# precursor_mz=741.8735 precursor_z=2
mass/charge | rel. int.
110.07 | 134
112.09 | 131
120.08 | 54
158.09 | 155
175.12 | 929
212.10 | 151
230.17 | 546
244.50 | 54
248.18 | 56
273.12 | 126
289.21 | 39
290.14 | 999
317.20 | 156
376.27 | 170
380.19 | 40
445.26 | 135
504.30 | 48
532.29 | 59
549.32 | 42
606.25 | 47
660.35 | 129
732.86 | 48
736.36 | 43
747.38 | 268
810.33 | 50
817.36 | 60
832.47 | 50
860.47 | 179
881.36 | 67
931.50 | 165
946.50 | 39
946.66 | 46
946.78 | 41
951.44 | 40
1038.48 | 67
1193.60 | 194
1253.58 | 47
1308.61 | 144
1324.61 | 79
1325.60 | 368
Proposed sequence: [+229.1629]-SQSQSLAFDDR [confident]
Modifications: a TMT 6/10/11-plex tag on the N-terminus
Calculated monoisotopic mass: 1481.7313 Da
Precursor mass error: +0.8 ppm
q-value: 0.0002
Species: Chlamydomonas reinhardtii
Observed mass: 1481.732 Da
Stretches of unproven order: F8-D9
Peak assignments: y2 = 290.14, y1 = 175.12, intact tag = 230.17, b5 = 747.38, b9 = 1193.60, b6 = 860.47, b7 = 931.50, b1 = 317.20, y1-NH3 = 158.09, b2 = 445.26, imm(R-NH3) = 112.09, b4 = 660.35, y2-NH3 = 273.12, y9 = 1038.48, b3 = 532.29, imm(F) = 120.08, a6 = 832.47, a3 = 504.30, p-H2O++ = 732.86, y5-NH3 = 606.25, y6 = 736.36, a1 = 289.21

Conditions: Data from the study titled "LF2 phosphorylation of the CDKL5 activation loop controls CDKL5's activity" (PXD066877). Sample from Chlamydomonas reinhardtii. Experimental condition: method: TMT 6-plex, Q Exactive Plus. Peptides were produced with trypsin as the protease. Fragmented by HCD.